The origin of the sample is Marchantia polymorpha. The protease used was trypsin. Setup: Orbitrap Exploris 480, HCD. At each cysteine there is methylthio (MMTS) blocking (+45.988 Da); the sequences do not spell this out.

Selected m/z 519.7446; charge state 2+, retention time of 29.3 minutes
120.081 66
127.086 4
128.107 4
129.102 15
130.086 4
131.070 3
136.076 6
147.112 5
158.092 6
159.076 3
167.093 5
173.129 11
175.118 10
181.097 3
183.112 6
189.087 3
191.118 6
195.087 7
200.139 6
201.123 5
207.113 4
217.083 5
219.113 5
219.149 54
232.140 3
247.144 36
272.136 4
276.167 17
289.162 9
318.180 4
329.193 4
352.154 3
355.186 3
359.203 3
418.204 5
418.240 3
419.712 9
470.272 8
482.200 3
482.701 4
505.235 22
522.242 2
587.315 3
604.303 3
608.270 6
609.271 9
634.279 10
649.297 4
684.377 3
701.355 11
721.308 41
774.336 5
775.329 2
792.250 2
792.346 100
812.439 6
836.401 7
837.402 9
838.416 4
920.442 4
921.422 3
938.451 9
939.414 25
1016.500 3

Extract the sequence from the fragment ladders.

With a charge of 2+, the precursor at m/z 519.7446 amounts to 1037.475 Da as a neutral molecule.

The y ions, taken from the C-terminus, build up from water plus a proton (19.018):
y1 175.118: +156.100 = R
y2 232.140: +57.022 = G
y3 289.162: +57.022 = G
y4 418.204: +129.042 = E
y5 505.235: +87.031 = S
y6 634.279: +129.044 = E
y7 721.308: +87.029 = S
y8 792.346: +71.038 = A
y9 939.414: +147.068 = F
Final y -> MH+: 99.07 = V

The b ions, taken from the N-terminus, build up from a proton (1.007):
b2 247.144: +246.137 = a gap that may be F + V (this step gives no order)
b3 318.180: +71.036 = A

The matching peptide is VFASESEGGR; 1037.478 Da is its calculated mass.

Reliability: 0.99
Matched peaks:
ion	m/z
y1	175.118
y2	232.140
y3	289.162
y4	418.204
y5	505.235
y6	634.279
y7	721.308
y8	792.346
y9	939.414
b2	247.144
b3	318.180
y1-NH3	158.092
y3-NH3	272.136
y7-H2O++	352.154
y8-H2O	774.336
a2	219.149
int. AS	159.076
int. SE-CO	189.087
int. FA-CO	191.118
int. SE	217.083
int. FA	219.113
imm(F)	120.081